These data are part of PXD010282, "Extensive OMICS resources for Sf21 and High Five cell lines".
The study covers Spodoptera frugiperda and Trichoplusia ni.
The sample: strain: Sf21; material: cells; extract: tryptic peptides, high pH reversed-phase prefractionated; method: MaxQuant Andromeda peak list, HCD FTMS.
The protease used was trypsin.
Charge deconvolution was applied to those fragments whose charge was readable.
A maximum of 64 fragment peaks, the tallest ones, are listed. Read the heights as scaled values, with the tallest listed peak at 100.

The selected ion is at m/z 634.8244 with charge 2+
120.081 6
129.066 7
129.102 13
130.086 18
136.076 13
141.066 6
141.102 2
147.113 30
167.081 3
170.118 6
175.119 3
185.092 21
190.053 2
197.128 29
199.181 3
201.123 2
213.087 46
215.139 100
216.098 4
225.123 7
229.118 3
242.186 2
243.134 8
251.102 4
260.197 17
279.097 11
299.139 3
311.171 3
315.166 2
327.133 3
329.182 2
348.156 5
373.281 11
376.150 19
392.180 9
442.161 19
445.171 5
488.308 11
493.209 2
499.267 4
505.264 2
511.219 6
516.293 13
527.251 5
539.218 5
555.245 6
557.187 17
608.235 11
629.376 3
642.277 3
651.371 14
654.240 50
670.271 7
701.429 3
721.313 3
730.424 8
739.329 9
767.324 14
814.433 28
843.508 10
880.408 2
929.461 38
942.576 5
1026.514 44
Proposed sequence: ELPDYYDIIK
Probability: 0.99
Theoretical neutral mass: 1267.6336 Da; Precursor mass error: +0.5 ppm; Source protein: ATP-dependent helicase brm (LOC118262304, A0A2H1W267); Position in protein: 1560-1569; Species: Spodoptera frugiperda
Ion assignments: 129.102 y1-H2O | 130.086 y1-NH3 | 136.076 immonium Y | 147.113 y1 | 185.092 internal-PD-CO | 201.123 internal-DI-CO | 213.087 internal-PD | 215.139 a2 | 225.123 b2-H2O | 229.118 internal-DI | 242.186 y2-H2O | 243.134 b2 | 251.102 internal-DY-CO | 260.197 y2 | 279.097 internal-DY | 299.139 internal-YY-CO | 327.133 internal-YY | 373.281 y3 | 376.150 internal-PDY | 392.180 internal-YDI | 442.161 internal-DYY | 488.308 y4 | 505.264 internal-YDII | 539.218 internal-PDYY | 555.245 internal-YYDI | 557.187 internal-DYYD | 651.371 y5 | 654.240 internal-PDYYD | 767.324 internal-PDYYDI | 814.433 y6 | 929.461 y7 | 1026.514 y8